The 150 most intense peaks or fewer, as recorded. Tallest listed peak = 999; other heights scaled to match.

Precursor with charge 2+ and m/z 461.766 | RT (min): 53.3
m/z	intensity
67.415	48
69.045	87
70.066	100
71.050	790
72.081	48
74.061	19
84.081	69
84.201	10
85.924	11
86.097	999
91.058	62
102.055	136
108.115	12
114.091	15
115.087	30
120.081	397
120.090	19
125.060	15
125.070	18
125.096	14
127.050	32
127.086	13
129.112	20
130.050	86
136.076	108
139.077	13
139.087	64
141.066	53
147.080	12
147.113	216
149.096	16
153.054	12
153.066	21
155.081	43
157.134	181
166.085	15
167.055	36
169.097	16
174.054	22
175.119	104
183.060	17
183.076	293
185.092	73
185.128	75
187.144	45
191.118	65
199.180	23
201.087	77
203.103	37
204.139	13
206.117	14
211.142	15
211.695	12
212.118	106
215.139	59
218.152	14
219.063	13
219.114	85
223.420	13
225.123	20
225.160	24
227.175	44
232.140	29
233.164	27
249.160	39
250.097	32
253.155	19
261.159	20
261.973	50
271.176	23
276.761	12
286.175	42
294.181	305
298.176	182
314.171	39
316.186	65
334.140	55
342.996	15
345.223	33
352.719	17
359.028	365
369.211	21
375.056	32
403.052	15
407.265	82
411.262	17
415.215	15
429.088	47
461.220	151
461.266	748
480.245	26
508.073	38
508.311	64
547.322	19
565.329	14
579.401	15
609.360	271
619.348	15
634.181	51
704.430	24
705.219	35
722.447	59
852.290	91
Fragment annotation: 147.11 is y1 +K, 294.18 is y2 +F, 407.27 is y3 +L, 508.31 is y4 +T, 609.36 is y5 +T, 722.45 is y6 +L, 130.05 is b1 +[Acetyl]-S, 201.09 is b2 +A, 314.17 is b3 +L, 415.22 is b4 +T, 704.43 is y6-H2O, 352.72 is y6-H2O++, 183.08 is b2-H2O, 102.06 is a1, 286.18 is a3, 157.13 is internal-AL-CO, 185.09 is internal-TT-H2O, 185.13 is internal-AL, 187.14 is internal-LT-CO, 203.10 is internal-TT, 215.14 is internal-LT, 233.16 is internal-LF-CO, 261.16 is internal-LF, 298.18 is internal-LTT-H2O, 316.19 is internal-LTT, 74.06 is T immonium, 84.08 is K-NH3 immonium, 86.10 is L/I immonium, 120.08 is F immonium
Best candidate: [Acetyl]-SALTTLFK
Conf.: firm
Modified residues: acetylation on the N-terminus
Elemental formula: C43H71N9O13
Matched intensity: 48%
Bonds covered: 7 of 7
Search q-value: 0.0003
Source protein: Cytosolic non-specific dipeptidase (CNDP2, A0A8C0LZG9)
Protein positions: 2-9
Taxon: Canis lupus

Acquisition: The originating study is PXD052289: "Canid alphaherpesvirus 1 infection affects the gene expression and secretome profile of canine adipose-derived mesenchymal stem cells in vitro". The sample was taken from Canis lupus familiaris. Sample details: material: secretome (conditioned medium) of adipose-derived mesenchymal stem cells; medium: DMEM low glucose. Peptides were produced with trypsin as the protease. Run on Q Exactive Plus.